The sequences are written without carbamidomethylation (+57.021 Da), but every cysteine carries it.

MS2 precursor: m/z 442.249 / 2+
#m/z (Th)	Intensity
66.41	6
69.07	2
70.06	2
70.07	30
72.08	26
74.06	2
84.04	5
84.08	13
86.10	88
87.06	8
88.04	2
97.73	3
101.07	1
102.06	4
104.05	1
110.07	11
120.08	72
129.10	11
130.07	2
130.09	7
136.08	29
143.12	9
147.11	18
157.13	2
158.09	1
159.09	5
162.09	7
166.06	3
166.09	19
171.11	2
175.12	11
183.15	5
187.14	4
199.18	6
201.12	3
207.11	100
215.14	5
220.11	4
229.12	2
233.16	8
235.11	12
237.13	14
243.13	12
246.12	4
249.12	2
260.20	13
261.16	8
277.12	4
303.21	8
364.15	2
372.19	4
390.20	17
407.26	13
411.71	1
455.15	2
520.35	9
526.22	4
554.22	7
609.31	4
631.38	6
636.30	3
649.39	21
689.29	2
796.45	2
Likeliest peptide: SFEIFIK
Probability: 0.99
PTMs: none; Theoretical neutral mass: 882.4851 Da; Share of listed intensity explained: 64%; Cleavages seen: 6 of 6; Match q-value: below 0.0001; Protein's organism: Mus musculus
Annotation:
y1: 147.11
y2: 260.20
y3: 407.26
y4: 520.35
y5: 649.39
y6: 796.45
b2: 235.11
b3: 364.15
y1-H2O: 129.10
y1-NH3: 130.09
y5-H2O: 631.38
a2: 207.11
internal EI-CO: 215.14
internal IF-CO: 233.16
internal EI: 243.13
internal FE-CO: 249.12
internal IF: 261.16
internal FE: 277.12
internal FEI-H2O: 372.19
internal FEI: 390.20
immonium E-H2O: 84.04
immonium K-NH3: 84.08
immonium L/I: 86.10
immonium E: 102.06
immonium F: 120.08

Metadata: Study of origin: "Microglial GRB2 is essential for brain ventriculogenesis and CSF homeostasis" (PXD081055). The sample comes from Mus musculus. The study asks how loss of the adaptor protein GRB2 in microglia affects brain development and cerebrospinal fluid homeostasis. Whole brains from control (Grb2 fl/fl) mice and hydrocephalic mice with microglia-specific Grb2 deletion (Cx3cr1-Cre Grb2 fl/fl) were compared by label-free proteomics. Recorded for this sample: material: whole brain; genotype: wild type (Grb2 fl/fl control). Digest: trypsin. Fragmentation by HCD; spectra measured on Q Exactive Plus.